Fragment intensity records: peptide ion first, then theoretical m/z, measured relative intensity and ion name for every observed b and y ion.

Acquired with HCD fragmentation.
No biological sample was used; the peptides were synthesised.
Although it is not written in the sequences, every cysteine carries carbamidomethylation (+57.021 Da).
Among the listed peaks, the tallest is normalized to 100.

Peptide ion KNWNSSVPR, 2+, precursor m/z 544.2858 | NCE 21
* 175.119|4 <y1>
* 243.145|11 <b2>
* 272.172|20 <y2>
* 371.240|5 <y3>
* 429.224|5 <b3>
* 458.272|7 <y4>
* 480.238|13 <y8++>
* 543.267|2 <b4>
* 659.347|21 <y6>
* 816.400|10 <b7>
* 845.426|44 <y7>
* 959.469|100 <y8>

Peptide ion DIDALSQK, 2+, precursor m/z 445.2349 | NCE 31
* 147.113|8 <y1>
* 229.118|20 <b2>
* 275.171|11 <y2>
* 344.145|13 <b3>
* 362.203|37 <y3>
* 415.182|3 <b4>
* 475.287|17 <y4>
* 546.325|21 <y5>
* 661.352|100 <y6>

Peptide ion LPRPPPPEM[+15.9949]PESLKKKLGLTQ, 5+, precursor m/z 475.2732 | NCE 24
* 147.076|33 <y1>
* 184.126|1 <b3++>
* 211.144|8 <b2>
* 232.653|37 <b4++>
* 248.124|6 <y2>
* 281.179|51 <b5++>
* 329.705|37 <b6++>
* 330.208|10 <y6++>
* 367.245|7 <b3>
* 378.232|12 <b7++>
* 418.230|1 <y4>
* 442.753|72 <b8++>
* 447.942|16 <y12+++>
* 464.298|18 <b4>
* 496.953|5 <y13+++>
* 514.845|2 <y9++>
* 516.271|28 <b9++>
* 539.968|2 <y14+++>
* 558.361|27 <y10++>
* 564.797|2 <b10++>
* 571.983|2 <b15+++>
* 572.318|95 <y15+++>
* 604.669|22 <y16+++>
* 622.882|5 <y11++>
* 637.020|2 <y17+++>
* 658.404|2 <b6>
* 669.371|5 <y18+++>
* 671.409|100 <y12++>
* 744.926|11 <y13++>
* 787.504|2 <y7>
* 809.448|7 <y14++>
* 857.974|16 <y15++>
* 884.499|2 <b8>
* 906.500|2 <y16++>

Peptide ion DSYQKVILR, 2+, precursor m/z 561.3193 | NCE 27
* 175.119|25 <y1>
* 203.066|9 <b2>
* 288.203|18 <y2>
* 314.729|3 <y5++>
* 366.130|11 <b3>
* 378.758|14 <y6++>
* 401.287|37 <y3>
* 460.290|59 <y7++>
* 494.188|14 <b4>
* 500.355|70 <y4>
* 503.806|100 <y8++>
* 622.283|4 <b5>
* 628.450|86 <y5>
* 721.352|18 <b6>
* 756.509|44 <y6>
* 834.436|10 <b7>
* 919.572|12 <y7>
* 947.520|8 <b8>

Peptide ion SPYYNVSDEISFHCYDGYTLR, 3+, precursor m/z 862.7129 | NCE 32
* 175.119|25 <y1>
* 185.092|73 <b2>
* 288.203|5 <y2>
* 348.155|68 <b3>
* 389.251|12 <y3>
* 511.219|14 <b4>
* 552.314|4 <y4>
* 592.761|37 <y9++>
* 609.336|100 <y5>
* 625.262|14 <b5>
* 666.296|10 <y10++>
* 709.812|29 <y11++>
* 724.362|29 <y6>
* 766.354|22 <y12++>
* 830.875|22 <y13++>
* 887.426|41 <y7>
* 888.388|25 <y14++>
* 931.888|64 <b15++>
* 981.439|27 <y16++>
* 1038.460|38 <y17++>
* 1047.456|88 <y8>
* 1055.432|3 <b9>
* 1119.992|31 <y18++>
* 1184.515|63 <y9>
* 1201.523|14 <y19++>
* 1331.584|25 <y10>
* 1418.616|64 <y11>
* 1531.700|12 <y12>
* 1660.742|5 <y13>
* 1775.769|5 <y14>
* 1862.801|10 <y15>
* 1961.870|2 <y16>

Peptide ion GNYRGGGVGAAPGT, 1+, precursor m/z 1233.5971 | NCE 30
* 274.140|54 <y3>
* 345.177|17 <y4>
* 491.236|100 <b4>
* 548.258|17 <b5>
* 605.279|15 <b6>
* 662.300|15 <b7>
* 761.369|12 <b8>
* 818.390|22 <b9>
* 889.427|39 <b10>
* 899.469|15 <y11>
* 960.465|85 <b11>
* 1062.533|25 <y12>
* 1114.539|41 <b13>

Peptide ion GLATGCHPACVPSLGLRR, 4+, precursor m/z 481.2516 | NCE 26
* 171.113|15 <b2>
* 175.119|2 <y1>
* 242.150|4 <b3>
* 343.198|1 <b4>
* 399.751|3 <y7++>
* 409.233|4 <y11+++>
* 454.919|4 <y12+++>
* 508.263|3 <y13+++>
* 527.270|21 <y14+++>
* 529.300|2 <y9++>
* 560.952|46 <y15+++>
* 564.819|2 <y10++>
* 584.631|100 <y16+++>
* 613.345|30 <y11++>
* 681.875|6 <y12++>
* 790.401|3 <y14++>